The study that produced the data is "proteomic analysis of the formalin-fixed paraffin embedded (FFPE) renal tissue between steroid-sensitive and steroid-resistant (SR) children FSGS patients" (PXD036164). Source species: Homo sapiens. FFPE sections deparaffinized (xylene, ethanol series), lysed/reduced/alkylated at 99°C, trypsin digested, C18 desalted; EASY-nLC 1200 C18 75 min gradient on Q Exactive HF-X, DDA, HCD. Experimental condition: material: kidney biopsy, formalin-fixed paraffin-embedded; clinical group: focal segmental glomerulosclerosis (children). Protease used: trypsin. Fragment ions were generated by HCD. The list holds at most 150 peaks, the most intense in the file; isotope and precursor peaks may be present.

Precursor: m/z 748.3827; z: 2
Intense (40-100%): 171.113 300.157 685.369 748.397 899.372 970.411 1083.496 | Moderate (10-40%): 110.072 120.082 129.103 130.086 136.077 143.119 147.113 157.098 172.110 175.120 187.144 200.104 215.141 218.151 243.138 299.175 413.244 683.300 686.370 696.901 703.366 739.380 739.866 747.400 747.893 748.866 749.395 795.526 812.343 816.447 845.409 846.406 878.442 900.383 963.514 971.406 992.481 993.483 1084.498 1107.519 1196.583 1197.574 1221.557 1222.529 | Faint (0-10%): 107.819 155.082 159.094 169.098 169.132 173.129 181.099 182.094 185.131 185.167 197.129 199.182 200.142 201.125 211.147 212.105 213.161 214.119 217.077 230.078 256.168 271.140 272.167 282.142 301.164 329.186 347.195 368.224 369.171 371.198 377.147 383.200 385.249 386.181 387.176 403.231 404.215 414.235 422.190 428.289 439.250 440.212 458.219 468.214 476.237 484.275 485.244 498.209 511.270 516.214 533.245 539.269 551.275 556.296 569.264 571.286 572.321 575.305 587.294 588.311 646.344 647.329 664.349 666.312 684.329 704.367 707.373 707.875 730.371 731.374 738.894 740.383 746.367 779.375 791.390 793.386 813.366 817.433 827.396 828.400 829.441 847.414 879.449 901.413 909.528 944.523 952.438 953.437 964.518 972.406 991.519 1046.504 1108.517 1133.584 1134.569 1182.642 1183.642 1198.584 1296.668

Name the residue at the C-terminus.
Residue: lysine (K).

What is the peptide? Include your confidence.
QAVSM(ox)FLGAVEEAK, probability 0.99

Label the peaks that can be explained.
y1-H2O = 129.103; Imm-F = 120.082; y7 = 703.366; y1 = 147.113; precursor-H2O^2 = 739.380; y9 = 963.514; b2 = 200.104; y8 = 816.447; y11 = 1197.574; a2 = 172.110; precursor-NH3^2 = 739.866; y1-NH3 = 130.086; b3 = 299.175; y2 = 218.151; y4 = 476.237; y11-CH4SO = 1133.584; y7 13C = 704.367; b7 = 793.386; y6 = 646.344; y9 13C = 964.518; b2-H2O = 182.094; y2-NH3 = 201.125; y5 = 575.305; b3-NH3 = 282.142; y11 13C = 1198.584; y2-H2O = 200.142; y3 = 347.195; y12 = 1296.668; b5 = 533.245; b5-NH3 = 516.214; y3-H2O = 329.186
Further peaks fit a co-eluting peptide: GLELIASENFC(cam)SR/2 at m/z 748.37, with b2 = 171.113; y1 = 175.120; b3 = 300.157; b4 = 413.244; y5 = 683.300; y6 = 812.343; y7 = 899.372; y8 = 970.411; y9 = 1083.496; y10 = 1196.583